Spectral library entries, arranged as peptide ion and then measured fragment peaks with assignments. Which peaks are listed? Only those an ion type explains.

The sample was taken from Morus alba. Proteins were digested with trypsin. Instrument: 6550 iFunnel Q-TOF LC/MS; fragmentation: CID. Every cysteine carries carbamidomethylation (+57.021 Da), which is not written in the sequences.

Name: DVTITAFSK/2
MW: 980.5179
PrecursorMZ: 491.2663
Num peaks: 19
72.080 8 V immonium
84.079 16 K-NH3 immonium
86.096 14 L/I immonium
120.080 7 F immonium
187.107 100 a2
215.100 18 b2
234.143 11 y2
288.153 4 a3
298.142 7 b3-H2O
316.149 14 b3
381.212 5 y3
384.213 10 y7²⁺
411.222 9 b4-H2O
452.258 9 y4
482.263 26 parent-H2O²⁺
553.292 19 y5
666.374 8 y6
730.376 6 b7-H2O
767.428 43 y7
Probability correct: 99%

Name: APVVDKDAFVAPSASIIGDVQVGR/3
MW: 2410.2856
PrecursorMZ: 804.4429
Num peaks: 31
70.064 32 P immonium
72.079 16 V immonium
86.094 44 L/I immonium
141.103 26 a2
185.092 24 int. PS
232.141 26 y2
331.213 13 y3
367.235 10 b4
413.230 14 y8-H2O²⁺
459.270 10 y4
558.335 11 y5
569.327 11 int. PSASII
640.337 17 b13-H2O²⁺
649.853 41 y13²⁺
673.357 22 y6
685.373 27 y14²⁺
719.370 58 b15-H2O²⁺
728.378 38 b15²⁺
730.378 65 y7
775.917 36 b16-H2O²⁺
776.406 29 b16-NH3²⁺
784.915 19 b16²⁺
798.437 26 parent-H2O³⁺
843.469 100 y8
943.489 18 b9
1042.555 17 b10
1043.591 18 y10
1085.592 11 a11
1113.589 47 b11
1201.631 20 y12
1298.722 16 y13
Probability correct: 90%